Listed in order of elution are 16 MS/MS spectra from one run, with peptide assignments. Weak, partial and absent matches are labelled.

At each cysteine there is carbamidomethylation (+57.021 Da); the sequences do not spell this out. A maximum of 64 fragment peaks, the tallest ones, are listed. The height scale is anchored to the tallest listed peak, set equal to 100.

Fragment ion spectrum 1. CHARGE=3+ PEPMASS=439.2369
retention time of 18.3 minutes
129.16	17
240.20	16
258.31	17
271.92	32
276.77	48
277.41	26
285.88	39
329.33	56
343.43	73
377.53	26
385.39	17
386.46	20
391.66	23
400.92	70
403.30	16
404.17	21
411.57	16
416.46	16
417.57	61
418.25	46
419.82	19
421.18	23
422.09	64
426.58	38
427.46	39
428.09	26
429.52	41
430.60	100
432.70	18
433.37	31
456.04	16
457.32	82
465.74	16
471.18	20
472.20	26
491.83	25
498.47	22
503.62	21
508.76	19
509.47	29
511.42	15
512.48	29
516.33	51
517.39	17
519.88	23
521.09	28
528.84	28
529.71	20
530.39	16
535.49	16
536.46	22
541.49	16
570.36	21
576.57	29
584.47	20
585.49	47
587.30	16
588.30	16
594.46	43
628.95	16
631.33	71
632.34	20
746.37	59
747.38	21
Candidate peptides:
* RGDKLDDIQQK, 99%
Chemical formula: C54H94N18O20
Precursor mass error: -0.2 ppm
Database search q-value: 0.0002
Stretches of unproven order: R1-K4
Ion assignments: 129.16 is a1 or y1-18; 285.88 is b5^2; 343.43 is b6^2; 400.92 is b7^2; 403.30 is y3; 430.60 is y7^2; 433.37 is precursor-18^3; 457.32 is b8^2 or b4; 516.33 is y4; 517.39 is y4 isotope; 570.36 is b5; 585.49 is b10^2; 631.33 is y5; 632.34 is y5 isotope; 746.37 is y6; 747.38 is y6 isotope

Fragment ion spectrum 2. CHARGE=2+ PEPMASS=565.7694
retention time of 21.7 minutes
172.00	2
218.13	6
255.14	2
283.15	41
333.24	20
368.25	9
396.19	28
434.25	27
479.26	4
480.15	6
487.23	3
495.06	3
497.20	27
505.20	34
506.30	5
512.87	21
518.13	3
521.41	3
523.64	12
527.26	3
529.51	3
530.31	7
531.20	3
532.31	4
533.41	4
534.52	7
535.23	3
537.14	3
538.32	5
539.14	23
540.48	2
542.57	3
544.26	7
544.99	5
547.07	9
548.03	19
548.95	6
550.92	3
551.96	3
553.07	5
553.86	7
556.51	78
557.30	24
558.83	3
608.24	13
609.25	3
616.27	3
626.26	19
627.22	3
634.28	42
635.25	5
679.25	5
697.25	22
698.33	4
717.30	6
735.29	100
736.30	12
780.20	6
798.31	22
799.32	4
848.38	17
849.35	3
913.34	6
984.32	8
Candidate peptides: no confident match

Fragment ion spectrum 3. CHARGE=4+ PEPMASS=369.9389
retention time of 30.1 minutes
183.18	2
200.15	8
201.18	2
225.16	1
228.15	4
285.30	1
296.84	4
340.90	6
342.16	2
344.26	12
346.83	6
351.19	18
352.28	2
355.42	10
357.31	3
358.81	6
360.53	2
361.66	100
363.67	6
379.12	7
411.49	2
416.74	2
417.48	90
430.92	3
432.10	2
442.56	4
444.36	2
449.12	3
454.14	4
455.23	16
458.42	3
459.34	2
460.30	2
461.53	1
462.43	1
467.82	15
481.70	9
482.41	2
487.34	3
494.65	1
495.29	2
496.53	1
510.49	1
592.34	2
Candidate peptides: none found

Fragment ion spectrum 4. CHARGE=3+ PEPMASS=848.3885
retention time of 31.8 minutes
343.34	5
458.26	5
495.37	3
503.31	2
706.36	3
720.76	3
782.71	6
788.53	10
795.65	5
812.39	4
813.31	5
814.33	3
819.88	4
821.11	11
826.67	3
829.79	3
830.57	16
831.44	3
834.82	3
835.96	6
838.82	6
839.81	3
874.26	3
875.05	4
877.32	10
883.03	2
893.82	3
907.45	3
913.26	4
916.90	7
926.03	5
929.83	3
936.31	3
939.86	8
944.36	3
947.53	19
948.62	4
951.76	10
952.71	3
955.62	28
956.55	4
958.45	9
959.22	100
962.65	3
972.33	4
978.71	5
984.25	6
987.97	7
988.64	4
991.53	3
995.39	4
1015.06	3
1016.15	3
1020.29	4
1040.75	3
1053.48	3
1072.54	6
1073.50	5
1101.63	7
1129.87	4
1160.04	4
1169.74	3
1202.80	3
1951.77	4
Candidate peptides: unidentified

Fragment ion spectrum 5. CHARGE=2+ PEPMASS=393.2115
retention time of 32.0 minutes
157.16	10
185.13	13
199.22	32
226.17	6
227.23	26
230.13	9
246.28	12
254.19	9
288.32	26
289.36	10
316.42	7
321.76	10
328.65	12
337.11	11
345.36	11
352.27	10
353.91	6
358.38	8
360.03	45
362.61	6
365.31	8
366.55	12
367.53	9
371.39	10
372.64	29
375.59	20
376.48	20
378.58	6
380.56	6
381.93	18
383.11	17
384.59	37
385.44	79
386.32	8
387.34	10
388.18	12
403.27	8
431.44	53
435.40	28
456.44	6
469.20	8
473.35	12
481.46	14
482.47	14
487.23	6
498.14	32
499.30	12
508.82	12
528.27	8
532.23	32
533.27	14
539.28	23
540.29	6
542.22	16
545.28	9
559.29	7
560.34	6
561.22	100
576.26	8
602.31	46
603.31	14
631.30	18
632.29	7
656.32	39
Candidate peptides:
* GPVEDIR, 40%
Ion assignments: 226.17 is a3; 254.19 is b3; 403.27 is y3; 498.14 is b5; 499.30 is b5 isotope; 532.23 is y4; 533.27 is y4 isotope; 631.30 is y5; 632.29 is y5 isotope

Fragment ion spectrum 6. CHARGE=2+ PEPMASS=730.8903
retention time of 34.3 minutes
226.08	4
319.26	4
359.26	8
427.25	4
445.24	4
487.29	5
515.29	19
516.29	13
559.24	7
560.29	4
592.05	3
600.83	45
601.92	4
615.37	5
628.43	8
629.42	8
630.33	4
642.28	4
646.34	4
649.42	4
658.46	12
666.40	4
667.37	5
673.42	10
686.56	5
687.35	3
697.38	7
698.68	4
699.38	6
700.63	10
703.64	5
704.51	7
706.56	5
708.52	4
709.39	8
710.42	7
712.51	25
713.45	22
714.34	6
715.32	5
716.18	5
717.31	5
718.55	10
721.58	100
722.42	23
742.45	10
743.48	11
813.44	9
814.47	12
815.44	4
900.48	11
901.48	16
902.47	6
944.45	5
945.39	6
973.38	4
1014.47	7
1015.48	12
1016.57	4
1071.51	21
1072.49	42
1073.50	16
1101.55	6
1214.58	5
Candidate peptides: not identified

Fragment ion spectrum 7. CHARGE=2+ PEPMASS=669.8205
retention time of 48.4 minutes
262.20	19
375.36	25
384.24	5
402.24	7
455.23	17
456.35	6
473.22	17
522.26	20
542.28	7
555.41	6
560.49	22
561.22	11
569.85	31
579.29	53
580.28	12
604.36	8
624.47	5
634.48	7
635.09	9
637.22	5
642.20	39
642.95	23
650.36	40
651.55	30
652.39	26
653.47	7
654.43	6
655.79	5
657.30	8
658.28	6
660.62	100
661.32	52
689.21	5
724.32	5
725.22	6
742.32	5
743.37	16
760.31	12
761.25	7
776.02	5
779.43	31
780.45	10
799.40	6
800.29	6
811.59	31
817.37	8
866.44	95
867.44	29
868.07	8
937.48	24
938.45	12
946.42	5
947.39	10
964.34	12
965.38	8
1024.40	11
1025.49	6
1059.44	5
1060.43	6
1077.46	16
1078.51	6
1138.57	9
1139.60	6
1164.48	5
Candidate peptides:
* AENSASEAGFISR, 99%
Chemical formula: C55H87N17O22
Precursor mass error: +3.9 ppm
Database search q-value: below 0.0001
Stretches of unproven order: none
Ion assignments: 262.20 is y2; 375.36 is y3; 384.24 is b4-18; 402.24 is b4; 455.23 is b5-18; 456.35 is b5-18 isotope; 473.22 is b5; 522.26 is y4; 542.28 is b6-18; 569.85 is y11^2; 579.29 is y5; 580.28 is y5 isotope; 634.48 is y12^2; 650.36 is y6; 660.62 is precursor-18^2; 689.21 is b7; 742.32 is b8-18; 743.37 is b8-17; 760.31 is b8; 761.25 is b8 isotope; 779.43 is y7; 780.45 is y7 isotope; 799.40 is b9-18; 817.37 is b9; 866.44 is y8; 867.44 is y8 isotope; 937.48 is y9; 938.45 is y9 isotope; 946.42 is b10-18; 947.39 is b10-17; 964.34 is b10; 965.38 is b10 isotope; 1024.40 is y10; 1025.49 is y10 isotope; 1059.44 is b11-18; 1060.43 is b11-17; 1077.46 is b11; 1078.51 is b11 isotope; 1138.57 is y11; 1139.60 is y11 isotope; 1164.48 is b12

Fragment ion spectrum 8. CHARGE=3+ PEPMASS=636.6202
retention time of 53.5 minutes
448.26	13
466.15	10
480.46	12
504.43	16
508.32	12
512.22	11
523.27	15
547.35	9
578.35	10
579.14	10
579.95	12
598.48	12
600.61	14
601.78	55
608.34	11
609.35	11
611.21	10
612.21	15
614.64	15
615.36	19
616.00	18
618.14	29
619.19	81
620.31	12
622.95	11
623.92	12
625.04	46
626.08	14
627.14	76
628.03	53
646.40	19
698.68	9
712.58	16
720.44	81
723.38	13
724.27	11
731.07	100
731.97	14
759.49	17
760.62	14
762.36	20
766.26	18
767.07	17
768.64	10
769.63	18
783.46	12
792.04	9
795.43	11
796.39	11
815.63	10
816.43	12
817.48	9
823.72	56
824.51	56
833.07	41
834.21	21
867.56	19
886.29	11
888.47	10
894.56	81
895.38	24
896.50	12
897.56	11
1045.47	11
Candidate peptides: unidentified

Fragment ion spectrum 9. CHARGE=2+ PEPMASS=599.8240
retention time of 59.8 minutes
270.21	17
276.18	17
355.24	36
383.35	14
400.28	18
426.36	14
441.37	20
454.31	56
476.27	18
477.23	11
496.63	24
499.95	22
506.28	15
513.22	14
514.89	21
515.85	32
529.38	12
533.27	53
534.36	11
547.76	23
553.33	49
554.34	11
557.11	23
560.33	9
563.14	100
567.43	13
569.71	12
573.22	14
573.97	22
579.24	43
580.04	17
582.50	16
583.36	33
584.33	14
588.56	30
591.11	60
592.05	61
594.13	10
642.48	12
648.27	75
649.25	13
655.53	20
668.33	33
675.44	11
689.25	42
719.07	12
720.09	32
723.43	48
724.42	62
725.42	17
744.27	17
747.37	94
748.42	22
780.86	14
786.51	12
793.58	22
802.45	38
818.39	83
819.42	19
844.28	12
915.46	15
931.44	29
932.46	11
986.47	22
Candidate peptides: unassigned

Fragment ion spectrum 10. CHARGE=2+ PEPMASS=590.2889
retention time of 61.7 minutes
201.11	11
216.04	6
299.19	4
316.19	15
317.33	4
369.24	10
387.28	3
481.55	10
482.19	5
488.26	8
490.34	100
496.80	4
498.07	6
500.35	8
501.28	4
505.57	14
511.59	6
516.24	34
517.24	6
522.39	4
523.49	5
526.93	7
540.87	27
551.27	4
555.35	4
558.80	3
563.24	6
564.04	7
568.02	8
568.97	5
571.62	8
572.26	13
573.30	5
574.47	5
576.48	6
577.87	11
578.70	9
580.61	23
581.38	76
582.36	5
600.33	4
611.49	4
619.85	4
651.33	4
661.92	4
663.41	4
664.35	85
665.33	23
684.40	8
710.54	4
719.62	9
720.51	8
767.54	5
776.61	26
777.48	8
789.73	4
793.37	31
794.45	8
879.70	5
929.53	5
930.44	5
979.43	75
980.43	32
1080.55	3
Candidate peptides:
* VTWEPTMTSK, 90%
Chemical formula: C52H82N12O17S
Precursor mass error: -0.8 ppm
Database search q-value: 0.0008
Stretches of unproven order: P5-K10
Ion assignments: 201.11 is b2; 216.04 is y2-18; 369.24 is b3-18; 387.28 is b3; 488.26 is a4; 490.34 is y8^2; 516.24 is b4; 517.24 is b4 isotope; 540.87 is y9^2; 581.38 is precursor-18^2; 664.35 is y6; 665.33 is y6 isotope; 793.37 is y7; 794.45 is y7 isotope; 979.43 is y8; 980.43 is y8 isotope; 1080.55 is y9

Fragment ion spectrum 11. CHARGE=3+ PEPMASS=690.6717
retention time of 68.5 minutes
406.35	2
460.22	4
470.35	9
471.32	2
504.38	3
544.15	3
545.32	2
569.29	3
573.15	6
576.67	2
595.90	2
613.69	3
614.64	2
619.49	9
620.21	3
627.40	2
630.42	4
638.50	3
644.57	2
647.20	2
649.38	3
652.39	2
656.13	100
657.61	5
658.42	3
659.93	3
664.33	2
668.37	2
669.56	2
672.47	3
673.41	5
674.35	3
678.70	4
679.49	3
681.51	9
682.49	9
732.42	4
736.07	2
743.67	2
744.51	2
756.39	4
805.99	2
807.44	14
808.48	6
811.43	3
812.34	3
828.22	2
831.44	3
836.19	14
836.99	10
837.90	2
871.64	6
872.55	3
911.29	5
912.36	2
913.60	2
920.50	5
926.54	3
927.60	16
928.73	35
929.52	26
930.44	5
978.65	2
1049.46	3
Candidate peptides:
* KLSGAGIEPQYDPSTYKTD, 90%
Chemical formula: C91H140N22O33
Precursor mass error: -1.0 ppm
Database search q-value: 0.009
Stretches of unproven order: K1-A5, G6-E8, P9-Y11, P13-D19
Ion assignments: 756.39 is b8; 807.44 is y14^2; 811.43 is y7; 926.54 is y8

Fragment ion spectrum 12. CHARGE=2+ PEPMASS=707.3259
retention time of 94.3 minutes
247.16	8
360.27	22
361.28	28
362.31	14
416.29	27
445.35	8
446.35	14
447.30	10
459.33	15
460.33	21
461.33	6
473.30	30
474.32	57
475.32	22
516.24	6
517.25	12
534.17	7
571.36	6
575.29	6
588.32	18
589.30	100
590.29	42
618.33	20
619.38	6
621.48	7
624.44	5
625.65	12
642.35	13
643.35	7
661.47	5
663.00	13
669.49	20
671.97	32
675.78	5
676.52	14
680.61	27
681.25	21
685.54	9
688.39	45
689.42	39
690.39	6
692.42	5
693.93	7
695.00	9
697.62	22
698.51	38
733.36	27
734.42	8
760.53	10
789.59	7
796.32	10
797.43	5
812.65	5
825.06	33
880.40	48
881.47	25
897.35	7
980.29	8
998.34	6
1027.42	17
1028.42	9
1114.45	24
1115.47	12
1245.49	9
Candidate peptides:
* APMSFFDTTPSGR, 99%
Chemical formula: C62H92N16O20S
Precursor mass error: -1.6 ppm
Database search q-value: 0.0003
Stretches of unproven order: P10-R13
Ion assignments: 416.29 is y4; 516.24 is b5-18; 517.25 is y5; 534.17 is b5; 618.33 is y6; 619.38 is y6 isotope; 671.97 is y12^2; 681.25 is b6; 698.51 is precursor-18^2; 733.36 is y7; 734.42 is y7 isotope; 796.32 is b7; 797.43 is b7 isotope; 880.40 is y8; 881.47 is y8 isotope; 897.35 is b8; 980.29 is b9-18; 998.34 is b9; 1027.42 is y9; 1028.42 is y9 isotope; 1114.45 is y10; 1115.47 is y10 isotope; 1245.49 is y11

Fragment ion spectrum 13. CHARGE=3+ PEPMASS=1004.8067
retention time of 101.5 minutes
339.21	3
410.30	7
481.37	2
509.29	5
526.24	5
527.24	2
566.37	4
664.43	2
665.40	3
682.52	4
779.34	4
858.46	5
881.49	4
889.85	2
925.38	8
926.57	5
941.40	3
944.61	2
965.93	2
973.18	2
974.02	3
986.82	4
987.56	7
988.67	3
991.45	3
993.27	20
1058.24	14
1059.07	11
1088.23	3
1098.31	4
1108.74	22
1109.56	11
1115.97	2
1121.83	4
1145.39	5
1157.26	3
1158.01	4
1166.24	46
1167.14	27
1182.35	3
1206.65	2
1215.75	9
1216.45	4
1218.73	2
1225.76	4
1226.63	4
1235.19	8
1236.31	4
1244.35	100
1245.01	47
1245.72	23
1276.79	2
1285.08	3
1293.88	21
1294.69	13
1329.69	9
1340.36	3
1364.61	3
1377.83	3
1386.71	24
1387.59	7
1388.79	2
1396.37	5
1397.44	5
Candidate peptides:
* QINAVGVDTPSTDYGMSSTYPCHTLLGK, 90%
Chemical formula: C129H202N34O45S2
Precursor mass error: -0.7 ppm
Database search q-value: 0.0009
Stretches of unproven order: Q1-A4, P10-S11, T12-S17, S18-Y20, P21-K28
Ion assignments: 339.21 is b3-17; 410.30 is b4-17; 509.29 is b5-17; 526.24 is b5; 527.24 is b5 isotope; 664.43 is b7-18; 665.40 is b7-17; 779.34 is b8-18; 881.49 is b9-17; 925.38 is y8; 926.57 is y8 isotope; 965.93 is y17^2; 1058.24 is y19^2; 1108.74 is y20^2; 1166.24 is y21^2; 1215.75 is y22^2; 1235.19 is y23-18^2; 1244.35 is y23^2; 1276.79 is y11; 1293.88 is y24^2

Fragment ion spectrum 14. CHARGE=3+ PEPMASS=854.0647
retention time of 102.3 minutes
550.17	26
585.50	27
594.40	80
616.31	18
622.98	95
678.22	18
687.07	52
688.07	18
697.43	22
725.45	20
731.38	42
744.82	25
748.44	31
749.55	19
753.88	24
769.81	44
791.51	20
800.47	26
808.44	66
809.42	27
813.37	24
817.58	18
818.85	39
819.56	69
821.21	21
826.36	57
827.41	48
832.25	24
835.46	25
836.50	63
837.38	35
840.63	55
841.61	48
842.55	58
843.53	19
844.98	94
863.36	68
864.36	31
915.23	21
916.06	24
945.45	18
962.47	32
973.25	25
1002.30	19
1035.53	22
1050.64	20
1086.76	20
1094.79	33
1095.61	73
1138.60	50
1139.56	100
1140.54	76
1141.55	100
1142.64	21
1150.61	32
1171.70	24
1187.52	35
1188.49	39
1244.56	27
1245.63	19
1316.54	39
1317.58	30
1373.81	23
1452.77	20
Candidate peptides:
* TVGNPFDLTNEQGPQVDQEQTDK, 90%
Chemical formula: C107H166N30O43
Precursor mass error: -0.1 ppm
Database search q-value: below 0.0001
Stretches of unproven order: T1-N4, P5-F6, L8-T9, N10-E11, P14-Q15, Q18-E19, Q20-K23
Ion assignments: 616.31 is b6; 622.98 is y11^2; 687.07 is y12^2; 731.38 is b7; 748.44 is y6; 749.55 is y6 isotope; 808.44 is y14^2; 826.36 is b8-18; 863.36 is y7; 864.36 is y7 isotope; 945.45 is b9; 962.47 is y8; 973.25 is y17^2; 1035.53 is b19^2; 1094.79 is y19^2; 1187.52 is y10; 1188.49 is b11; 1244.56 is y11; 1245.63 is y11 isotope; 1316.54 is b12; 1317.58 is b12 isotope

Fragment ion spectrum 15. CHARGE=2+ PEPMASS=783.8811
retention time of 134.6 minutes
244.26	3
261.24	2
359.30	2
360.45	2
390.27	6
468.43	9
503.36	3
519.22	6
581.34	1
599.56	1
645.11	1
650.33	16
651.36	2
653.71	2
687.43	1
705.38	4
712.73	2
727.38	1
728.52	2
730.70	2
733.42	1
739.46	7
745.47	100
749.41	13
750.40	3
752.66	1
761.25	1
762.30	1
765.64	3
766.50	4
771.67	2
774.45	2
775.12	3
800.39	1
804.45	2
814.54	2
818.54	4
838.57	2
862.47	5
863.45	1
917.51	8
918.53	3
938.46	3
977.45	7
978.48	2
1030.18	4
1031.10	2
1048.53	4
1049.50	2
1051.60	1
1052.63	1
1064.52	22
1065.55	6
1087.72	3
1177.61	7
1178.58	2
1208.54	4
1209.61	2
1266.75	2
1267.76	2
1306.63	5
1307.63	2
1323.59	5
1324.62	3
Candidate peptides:
* LFEISDIVMCDPK, 99%
Chemical formula: C69H111N15O22S2
Precursor mass error: +0.4 ppm
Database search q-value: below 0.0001
Stretches of unproven order: L1-F2, P12-K13
Ion assignments: 244.26 is y2; 261.24 is b2; 359.30 is y3; 390.27 is b3; 503.36 is b4; 519.22 is y4; 650.33 is y5; 651.36 is y5 isotope; 705.38 is b6; 749.41 is y6; 750.40 is y6 isotope; 818.54 is b7; 862.47 is y7; 863.45 is y7 isotope; 917.51 is b8; 918.53 is b8 isotope; 977.45 is y8; 978.48 is y8 isotope; 1048.53 is b9; 1049.50 is b9 isotope; 1064.52 is y9; 1065.55 is y9 isotope; 1177.61 is y10; 1178.58 is y10 isotope; 1208.54 is b10; 1209.61 is b10 isotope; 1306.63 is y11; 1307.63 is y11 isotope; 1323.59 is b11; 1324.62 is b11 isotope

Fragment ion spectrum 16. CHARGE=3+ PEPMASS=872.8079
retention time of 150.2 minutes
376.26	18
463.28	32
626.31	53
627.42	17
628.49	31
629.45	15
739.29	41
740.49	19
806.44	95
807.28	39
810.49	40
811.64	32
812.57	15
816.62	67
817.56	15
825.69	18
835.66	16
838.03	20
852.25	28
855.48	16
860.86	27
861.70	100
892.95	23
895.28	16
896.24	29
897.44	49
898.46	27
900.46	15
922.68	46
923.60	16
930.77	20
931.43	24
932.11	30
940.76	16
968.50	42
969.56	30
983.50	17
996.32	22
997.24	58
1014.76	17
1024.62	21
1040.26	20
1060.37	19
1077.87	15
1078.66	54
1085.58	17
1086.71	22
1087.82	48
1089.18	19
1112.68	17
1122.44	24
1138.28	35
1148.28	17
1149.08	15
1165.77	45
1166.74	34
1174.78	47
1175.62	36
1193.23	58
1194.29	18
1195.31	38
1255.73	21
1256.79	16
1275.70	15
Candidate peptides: unknown

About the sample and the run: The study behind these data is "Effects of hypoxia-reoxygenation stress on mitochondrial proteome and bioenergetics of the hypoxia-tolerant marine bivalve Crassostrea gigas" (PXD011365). In terms of species, the sample is from Magallana gigas. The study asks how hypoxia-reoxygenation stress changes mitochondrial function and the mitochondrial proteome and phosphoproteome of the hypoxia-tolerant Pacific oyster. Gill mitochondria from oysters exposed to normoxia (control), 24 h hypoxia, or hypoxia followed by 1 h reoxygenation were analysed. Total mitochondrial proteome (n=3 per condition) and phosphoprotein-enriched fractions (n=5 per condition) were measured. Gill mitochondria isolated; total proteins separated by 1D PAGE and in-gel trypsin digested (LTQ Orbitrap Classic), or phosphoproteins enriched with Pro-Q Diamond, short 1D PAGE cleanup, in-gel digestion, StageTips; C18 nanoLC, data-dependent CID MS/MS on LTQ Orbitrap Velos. Recorded for this sample: material: gill mitochondria; extract: phosphoprotein-enriched mitochondrial proteins. Enzyme used for proteolysis: trypsin. For these spectra the fragmentation method was CID. Fragments were measured at unit resolution, so match them within 0.5 m/z.